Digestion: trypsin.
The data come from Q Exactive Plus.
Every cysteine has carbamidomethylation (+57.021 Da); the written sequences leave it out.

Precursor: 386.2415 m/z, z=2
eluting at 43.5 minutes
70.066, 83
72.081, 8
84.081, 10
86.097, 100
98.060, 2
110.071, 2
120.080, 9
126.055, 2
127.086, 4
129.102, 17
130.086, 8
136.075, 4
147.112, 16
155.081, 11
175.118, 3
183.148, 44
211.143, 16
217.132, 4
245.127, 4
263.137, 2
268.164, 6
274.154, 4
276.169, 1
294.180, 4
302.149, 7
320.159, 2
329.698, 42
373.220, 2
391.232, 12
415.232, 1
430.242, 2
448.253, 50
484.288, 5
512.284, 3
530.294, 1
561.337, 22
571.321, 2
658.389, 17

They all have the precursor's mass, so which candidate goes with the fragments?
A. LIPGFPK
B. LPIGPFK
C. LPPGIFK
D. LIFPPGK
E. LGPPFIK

Candidate B: LPIGPFK. Matches among the b and y ions: 5 for A, 8 for B, 6 for C, 3 for D and 5 for E.

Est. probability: 0.99
Peaks accounted for: y1 147.112 | y2 294.180 | y3 391.232 | y4 448.253 | y5 561.337 | y6 658.389 | y6^2+ 329.698 | b2 211.143 | y1-H2O 129.102 | y1-NH3 130.086 | y2-H2O 276.169 | y3-H2O 373.220 | y4-H2O 430.242 | a2 183.148 | internal GP-CO 127.086 | internal GP 155.081 | internal PF-CO 217.132 | internal PF 245.127 | internal PIG 268.164 | internal GPF 302.149 | internal IGPF 415.232 | internal PIGPF 512.284 | immonium P 70.066 | immonium K-NH3 84.081 | immonium L/I 86.097 | immonium F 120.080